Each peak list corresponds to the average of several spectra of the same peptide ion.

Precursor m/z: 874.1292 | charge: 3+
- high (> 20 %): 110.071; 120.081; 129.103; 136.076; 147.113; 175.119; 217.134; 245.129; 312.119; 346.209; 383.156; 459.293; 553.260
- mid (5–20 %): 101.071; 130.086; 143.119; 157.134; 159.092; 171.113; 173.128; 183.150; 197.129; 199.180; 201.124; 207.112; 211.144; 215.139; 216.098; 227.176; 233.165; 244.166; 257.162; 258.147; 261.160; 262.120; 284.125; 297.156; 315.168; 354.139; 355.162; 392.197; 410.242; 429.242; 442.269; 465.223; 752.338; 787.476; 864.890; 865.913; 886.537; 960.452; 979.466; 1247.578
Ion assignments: 101.071 [immonium Q] | 110.071 [immonium H] | 120.081 [immonium F] | 129.103 [y1-H2O] | 130.086 [y1-NH3] | 143.119 [internal-LG-CO] | 147.113 [y1] | 171.113 [internal-LG] | 197.129 [internal-TI-H2O] | 199.180 [internal-IL-CO] | 215.139 [internal-TI] | 216.098 [internal-NT] | 227.176 [internal-IL] | 233.165 [internal-FI-CO] | 257.162 [y2-H2O] | 258.147 [y2-NH3] | 261.160 [internal-FI] | 262.120 [internal-NF] | 284.125 [a3] | 297.156 [internal-VNT-H2O] | 312.119 [b3] | 315.168 [internal-VNT] | 346.209 [y3] | 354.139 [internal-HSE] | 355.162 [a4] | 383.156 [b4] | 442.269 [y4-NH3] | 459.293 [y4] | 553.260 [b6] | 787.476 [y7] | 886.537 [y8] | 960.452 [b11] | 1247.578 [b14]
Ranking: {"Q[Gln->pyro-Glu]EAALGAGAAHSEALNFIVNTILAQK": "fairly high"}
PTMs: cyclisation to pyroglutamate on Q1 | Calculated monoisotopic mass: 2619.3657 Da | Share of listed intensity explained: 70% | Cleavages seen: 10 of 25 | Protein: Acetate kinase (ackA, P0A6A3) | Taxon: Escherichia coli | Stretches of unproven order: Q1-A3, L5-G6, A7-H11, S12-A14, L15-I18, N20-I22, A24-Q25

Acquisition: Sample: Escherichia coli. MS2 fragmentation method: HCD.